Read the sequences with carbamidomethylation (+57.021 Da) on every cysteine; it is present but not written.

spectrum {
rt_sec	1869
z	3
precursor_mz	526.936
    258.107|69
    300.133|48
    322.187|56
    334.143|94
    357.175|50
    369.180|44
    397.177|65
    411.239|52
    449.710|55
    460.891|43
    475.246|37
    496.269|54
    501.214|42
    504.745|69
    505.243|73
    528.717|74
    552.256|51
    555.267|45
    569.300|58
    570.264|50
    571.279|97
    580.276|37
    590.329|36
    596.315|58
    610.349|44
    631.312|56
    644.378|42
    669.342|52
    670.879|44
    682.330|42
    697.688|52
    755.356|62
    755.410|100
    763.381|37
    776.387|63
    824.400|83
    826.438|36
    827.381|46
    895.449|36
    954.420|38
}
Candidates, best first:
#1 KAQENLAAADAFMAK [0.90]
Mods: none
Elemental formula: C68H111N19O22S
Theoretical neutral mass: 1577.7872 Da
Intensity explained: 20%
Backbone bonds with an ion: 6 of 14
Species: Caulobacter vibrioides
Measured neutral mass: 1577.786 Da
Peak assignments:
y(4)	496.269
y(6)	682.330
y(8)	824.400
y(9)	895.449
b(5)	571.279
b(7)	755.410
b(8)	826.438

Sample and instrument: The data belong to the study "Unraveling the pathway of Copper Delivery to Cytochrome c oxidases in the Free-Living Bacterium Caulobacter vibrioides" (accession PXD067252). Sample organism: Caulobacter vibrioides NA1000. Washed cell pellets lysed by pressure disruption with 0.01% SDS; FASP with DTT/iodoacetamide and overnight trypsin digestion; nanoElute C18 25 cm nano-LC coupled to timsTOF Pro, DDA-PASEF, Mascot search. The proteins underwent trypsin digestion. The instrument in this experiment was timsTOF Pro.